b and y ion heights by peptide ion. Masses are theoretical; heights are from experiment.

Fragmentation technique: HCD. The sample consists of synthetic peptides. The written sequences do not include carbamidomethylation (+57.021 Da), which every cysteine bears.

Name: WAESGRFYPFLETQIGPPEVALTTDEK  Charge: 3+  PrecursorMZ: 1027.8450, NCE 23
147.113 1 y1
258.124 3 b2
276.155 3 y2
387.166 2 b3
391.182 2 y3
492.230 4 y4
551.785 2 y10++
593.278 9 y5
600.311 71 y11++
621.291 3 b10++
628.822 10 y12++
677.833 8 b11++
685.364 6 y13++
706.362 6 y6
742.354 18 b12++
749.393 3 y14++
777.399 8 y7
792.878 14 b13++
799.917 4 y15++
834.389 5 b7
856.907 34 b14++
876.467 3 y8
913.449 27 b15++
920.981 2 y17++
941.960 22 b16++
990.486 2 b17++
997.453 30 b8
1043.041 6 y19++
1102.563 10 y10
1103.534 7 b19++
1153.068 2 b20++
1188.587 2 b21++
1199.615 64 y11
1241.574 7 b10
1256.637 100 y12
1354.658 9 b11
1369.721 20 y13
1483.700 8 b12
1584.748 4 b13
1598.827 2 y15
1712.807 4 b14
1825.891 4 b15
1882.912 8 b16

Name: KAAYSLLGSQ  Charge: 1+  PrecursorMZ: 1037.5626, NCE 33
147.076 17 y1
200.139 5 b2
234.108 15 y2
271.176 25 b3
291.130 15 y3
404.214 25 y4
434.240 41 b4
517.298 10 y5
521.272 37 b5
604.330 11 y6
634.356 100 b6
747.440 96 b7
767.393 5 y7
804.461 28 b8
891.493 32 b9

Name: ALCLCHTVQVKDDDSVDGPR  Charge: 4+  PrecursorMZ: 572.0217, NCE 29
175.119 4 y1
185.128 12 b2
329.193 28 y3
345.159 5 b3
444.220 26 y4
543.289 5 y5
552.252 5 y10++
556.604 4 y15+++
601.786 2 y11++
609.948 9 y16+++
630.321 6 y6
647.643 16 y17+++
665.815 4 y12++
700.986 100 y18+++
715.350 5 y13++
738.681 6 y19+++
745.348 7 y7
765.873 5 y14++
828.379 2 b14++
834.403 7 y15++
860.374 3 y8
871.895 7 b15++
914.418 8 y16++
975.401 10 y9
1083.507 2 b9
1103.496 2 y10
1182.576 4 b10

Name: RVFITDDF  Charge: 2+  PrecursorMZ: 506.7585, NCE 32
166.086 100 y1
281.113 29 y2
403.245 27 b3
516.329 55 b4
617.377 15 b5
732.404 50 b6
847.431 100 b7

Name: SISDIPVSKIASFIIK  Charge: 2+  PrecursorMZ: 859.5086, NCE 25
147.113 6 y1
201.123 6 b2
260.197 12 y2
288.155 5 b3
373.281 4 y3
403.182 38 b4
516.266 24 b5
520.349 2 y4
601.879 35 y11++
607.381 1 y5
658.421 30 y12++
673.372 5 b13++
678.419 4 y6
715.935 5 y13++
729.914 6 b14++
759.451 25 y14++
791.503 5 y7
919.598 2 y8
1006.630 7 y9
1040.599 2 b10
1105.698 4 y10
1202.751 100 y11
1315.835 2 y12
1458.820 3 b14
1517.894 2 y14
1571.904 2 b15

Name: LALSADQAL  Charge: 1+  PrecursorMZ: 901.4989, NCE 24
185.128 1 b2
298.213 4 b3
331.198 7 y3
385.245 5 b4
446.225 6 y4
456.282 12 b5
517.262 9 y5
571.309 29 b6
604.294 21 y6
699.367 52 b7
717.378 26 y7
770.404 100 b8
788.415 4 y8

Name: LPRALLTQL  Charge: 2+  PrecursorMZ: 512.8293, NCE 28
132.102 65 y1
211.144 5 b2
260.160 20 y2
276.187 2 b5++
332.729 5 b6++
361.208 12 y3
367.245 5 b3
383.253 16 b7++
438.282 21 b4
447.282 13 b8++
456.287 6 y8++
474.292 3 y4
551.366 41 b5
664.450 100 b6
765.498 73 b7
814.515 5 y7
893.557 39 b8
911.567 9 y8

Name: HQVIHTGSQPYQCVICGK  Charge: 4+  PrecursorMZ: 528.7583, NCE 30
147.113 2 y1
204.134 5 y2
266.125 3 b2
308.172 1 b5++
330.170 1 b9+++
358.696 1 b6++
362.521 1 b10+++
364.165 19 y3
368.678 2 y6++
387.206 2 b7++
430.722 10 b8++
477.249 22 y4
494.752 100 b9++
512.905 1 b13+++
543.278 6 b10++
562.765 1 y9++
576.317 12 y5
615.336 3 b5
616.303 2 y16+++
624.810 10 b11++
688.839 6 b12++
736.348 27 y6
768.854 2 b13++
773.405 1 b7
860.437 2 b8
864.407 15 y7
988.496 4 b9
1027.470 1 y8

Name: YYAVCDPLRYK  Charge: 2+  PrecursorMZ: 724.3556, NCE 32
147.113 3 y1
310.176 5 y2
327.134 67 b2
398.171 59 b3
466.277 5 y3
476.239 8 y7++
497.239 4 b4
525.774 10 y8++
561.292 19 y9++
579.361 1 y4
642.824 12 y10++
676.414 100 y5
772.297 2 b6
791.441 16 y6
951.472 52 y7
1050.540 26 y8
1121.577 47 y9
1138.535 3 b9
1284.641 4 y10

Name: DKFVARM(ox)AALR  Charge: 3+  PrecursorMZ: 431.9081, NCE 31
175.119 14 y1
244.129 12 b2
359.240 2 y3
367.211 2 y6++
391.198 9 b3
402.729 16 y7++
430.277 5 y4
452.263 42 y8++
525.797 100 y9++

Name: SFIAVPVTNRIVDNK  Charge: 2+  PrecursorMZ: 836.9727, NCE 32
147.113 2 y1
235.108 18 b2
261.156 9 y2
348.192 40 b3
376.183 2 y3
419.229 44 b4
475.251 2 y4
518.297 5 b5
578.328 16 y10++
627.862 6 y11++
663.380 2 y12++
719.922 2 y13++
858.479 2 y7
959.527 3 y8
1058.595 3 y9
1155.648 100 y10
1254.716 7 y11
1297.763 2 b12
1325.754 9 y12
1412.790 3 b13

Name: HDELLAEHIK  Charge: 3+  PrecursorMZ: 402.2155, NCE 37
147.113 10 y1
199.132 2 y3++
253.093 81 b2
260.197 13 y2
299.171 1 y5++
382.136 100 b3
397.256 19 y3
495.220 50 b4
526.298 9 y4
597.336 22 y5
608.304 5 b5
679.341 1 b6
710.420 3 y6

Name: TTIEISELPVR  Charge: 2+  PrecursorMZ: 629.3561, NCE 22
203.103 29 b2
316.187 9 b3
371.240 40 y3
407.245 2 y7++
445.229 52 b4
471.766 2 y8++
484.324 23 y4
528.308 34 y9++
558.313 21 b5
578.832 3 y10++
613.367 24 y5
645.345 5 b6
700.399 100 y6
774.388 5 b7
813.483 58 y7
887.472 5 b8
942.525 55 y8
1055.609 25 y9